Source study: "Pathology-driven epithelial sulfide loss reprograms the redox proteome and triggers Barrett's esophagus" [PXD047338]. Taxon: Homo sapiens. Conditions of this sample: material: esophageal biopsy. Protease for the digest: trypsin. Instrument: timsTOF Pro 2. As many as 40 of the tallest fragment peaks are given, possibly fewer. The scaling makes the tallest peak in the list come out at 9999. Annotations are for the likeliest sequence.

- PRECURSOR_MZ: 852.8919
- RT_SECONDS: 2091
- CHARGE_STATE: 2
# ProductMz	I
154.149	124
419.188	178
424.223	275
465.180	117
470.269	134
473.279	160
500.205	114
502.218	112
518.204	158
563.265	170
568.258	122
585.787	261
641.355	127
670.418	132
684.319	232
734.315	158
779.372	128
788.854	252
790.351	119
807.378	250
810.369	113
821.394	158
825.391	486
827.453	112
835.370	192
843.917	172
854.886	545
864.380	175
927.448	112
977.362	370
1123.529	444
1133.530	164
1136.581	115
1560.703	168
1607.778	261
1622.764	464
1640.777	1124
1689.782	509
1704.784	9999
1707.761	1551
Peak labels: {"1704.784": "precursor", "825.391": "b7", "1123.529": "y9", "424.223": "y3", "807.378": "b7-H2O", "779.372": "y13 2+", "568.258": "b10-H2O 2+", "465.180": "b4-H2O"}
Matches: {"M[Oxidation]TSFVKDAQEQYNK": "90%"}
PTMs: oxidation on M1
Matched intensity: 58%
Bonds covered: 4 of 13
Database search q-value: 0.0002
Protein match: Protein diaphanous homolog 1 (DIAPH1, O60610)
Precursor neutral mass: 1703.769 Da